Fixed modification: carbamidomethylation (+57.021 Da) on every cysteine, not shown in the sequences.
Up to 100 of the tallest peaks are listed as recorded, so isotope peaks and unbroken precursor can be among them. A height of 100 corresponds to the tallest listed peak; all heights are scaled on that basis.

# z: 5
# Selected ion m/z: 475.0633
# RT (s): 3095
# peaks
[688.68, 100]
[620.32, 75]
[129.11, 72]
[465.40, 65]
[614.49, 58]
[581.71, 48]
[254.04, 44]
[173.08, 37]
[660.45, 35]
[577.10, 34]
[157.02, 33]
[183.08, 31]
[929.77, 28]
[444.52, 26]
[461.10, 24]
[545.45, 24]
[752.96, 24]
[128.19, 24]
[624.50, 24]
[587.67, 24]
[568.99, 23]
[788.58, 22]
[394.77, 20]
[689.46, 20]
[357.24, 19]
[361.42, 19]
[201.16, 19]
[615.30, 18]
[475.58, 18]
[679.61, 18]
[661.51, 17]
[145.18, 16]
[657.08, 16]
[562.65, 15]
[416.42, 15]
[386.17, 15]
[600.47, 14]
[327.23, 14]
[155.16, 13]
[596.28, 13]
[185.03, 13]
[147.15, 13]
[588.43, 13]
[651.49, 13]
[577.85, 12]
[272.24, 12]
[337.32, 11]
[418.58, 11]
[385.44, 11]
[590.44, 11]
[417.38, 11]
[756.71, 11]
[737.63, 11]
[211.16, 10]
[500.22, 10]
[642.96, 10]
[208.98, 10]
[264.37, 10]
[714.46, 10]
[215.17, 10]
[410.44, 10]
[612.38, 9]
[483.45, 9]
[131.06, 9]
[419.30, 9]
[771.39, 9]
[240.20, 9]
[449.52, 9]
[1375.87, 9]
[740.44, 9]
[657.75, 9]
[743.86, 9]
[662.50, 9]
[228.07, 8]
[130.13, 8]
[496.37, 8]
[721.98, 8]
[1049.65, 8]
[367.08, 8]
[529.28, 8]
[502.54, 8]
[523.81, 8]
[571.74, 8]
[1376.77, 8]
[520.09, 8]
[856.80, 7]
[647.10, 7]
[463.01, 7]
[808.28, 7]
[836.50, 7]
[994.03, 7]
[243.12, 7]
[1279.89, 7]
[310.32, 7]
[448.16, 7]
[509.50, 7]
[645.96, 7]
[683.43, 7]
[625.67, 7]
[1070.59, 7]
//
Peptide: VTAIEPGTVKPFDEVKDEIRK [secure]
Mods: none | Chemical formula: C106H175N27O34 | Explained intensity: 35% | Backbone bonds with an ion: 12 of 20 | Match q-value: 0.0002
Matched peaks: 129.11 y1-18, 147.15 y1, 173.08 a2, 183.08 b2-18, 201.16 b2, 208.98 y3^2+, 272.24 b3, 385.44 b4 or b8^2+, 416.42 y3, 444.52 y7^2+, 545.45 y4, 568.99 y14^3+, 571.74 b16^3+, 620.32 y16^3+, 660.45 y5, 661.51 y5 iso1, 688.68 y11^2+, 788.58 y6, 856.80 b16^2+, 929.77 y16^2+, 994.03 y17^2+, 1375.87 y11, 1376.77 y11 iso1

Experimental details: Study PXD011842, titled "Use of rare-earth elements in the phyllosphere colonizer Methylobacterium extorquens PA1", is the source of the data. Organism of origin: Methylorubrum extorquens PA1. Conditions of this sample: strain: PA1; material: bacterial cells. Protein digestion was performed with trypsin. Fragmentation by HCD; spectra measured on Orbitrap Fusion. Fragment masses are of low resolution, good to about 0.5 m/z.